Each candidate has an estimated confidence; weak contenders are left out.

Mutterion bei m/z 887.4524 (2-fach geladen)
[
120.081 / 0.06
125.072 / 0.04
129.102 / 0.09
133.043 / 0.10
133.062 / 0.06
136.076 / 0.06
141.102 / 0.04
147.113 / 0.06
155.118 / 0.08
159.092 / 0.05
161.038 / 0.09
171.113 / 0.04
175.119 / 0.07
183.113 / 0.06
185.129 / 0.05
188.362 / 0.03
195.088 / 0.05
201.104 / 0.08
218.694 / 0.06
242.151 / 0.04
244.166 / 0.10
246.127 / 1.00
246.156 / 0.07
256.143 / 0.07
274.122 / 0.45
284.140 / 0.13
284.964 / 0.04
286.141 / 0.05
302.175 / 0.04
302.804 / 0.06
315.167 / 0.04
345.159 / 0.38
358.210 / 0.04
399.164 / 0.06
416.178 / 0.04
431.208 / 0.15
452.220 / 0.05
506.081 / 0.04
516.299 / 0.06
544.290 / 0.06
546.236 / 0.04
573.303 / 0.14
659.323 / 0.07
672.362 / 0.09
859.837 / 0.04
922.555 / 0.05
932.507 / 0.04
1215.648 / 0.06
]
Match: C(cam)IAVDPWFIVSQNPK (confidence 99%)
Modified residues: carbamidomethylation on C1 | Theoretical neutral mass: 1772.8920 Da | Cleavages seen: 9 of 14 | Measured neutral mass: 1772.890 Da | Cleavage: one end was not made by the enzyme | Residues whose order the peaks leave open: C1-I2, V4-D5, P6-W7, F8-I9, S11-Q12
Peak labels: F immonium (120.081) | y1-H2O (129.102) | a1 (133.043) | y1 (147.113) | W immonium (159.092) | internal-AV (171.113) | internal-IA (185.129) | y2 (244.166) | a2 (246.127) | internal-PW-CO (256.143) | b2 (274.122) | internal-PW (284.140) | internal-AVD (286.141) | internal-VSQ (315.167) | b3 (345.159) | y3 (358.210) | internal-DPW (399.164) | internal-PWF (431.208) | internal-PWFI (544.290) | internal-DPWF (546.236) | y5 (573.303) | y6 (672.362) | y8 (932.507) | y10 (1215.648)

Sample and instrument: The study covers Candida albicans and Proteus mirabilis HI4320. Experimental condition: strain: HI4320; medium: KBM cell culture medium; treatment: none (unconditioned medium); time: 5 h. Digestion was done with trypsin. The instrument was Q Exactive HF.